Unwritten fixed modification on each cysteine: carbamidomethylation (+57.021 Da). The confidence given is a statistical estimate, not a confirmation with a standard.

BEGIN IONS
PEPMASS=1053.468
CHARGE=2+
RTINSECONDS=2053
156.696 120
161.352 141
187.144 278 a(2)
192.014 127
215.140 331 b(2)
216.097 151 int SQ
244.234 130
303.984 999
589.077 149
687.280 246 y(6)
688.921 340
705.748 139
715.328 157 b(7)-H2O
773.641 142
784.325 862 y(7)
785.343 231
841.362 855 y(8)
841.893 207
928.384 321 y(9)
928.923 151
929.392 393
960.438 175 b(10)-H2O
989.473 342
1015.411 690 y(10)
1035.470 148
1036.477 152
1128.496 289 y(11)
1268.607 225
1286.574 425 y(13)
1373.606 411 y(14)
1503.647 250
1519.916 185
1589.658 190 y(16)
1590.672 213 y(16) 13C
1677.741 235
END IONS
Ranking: {"TLSQSSESGTLSSGPP(+15.99)GHTME": "75%", "TLSQSSESGTLSSGPPGHTM(+15.99)E": "20%"}
Organism: Bos taurus | Neutral mass: 2104.921 Da

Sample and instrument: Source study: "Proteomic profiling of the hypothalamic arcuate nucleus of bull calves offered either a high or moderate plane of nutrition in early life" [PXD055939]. The sample was obtained from Bos taurus. Digestion was done with trypsin. For these measurements the instrument was Q Exactive HF and fragmentation was done by HCD.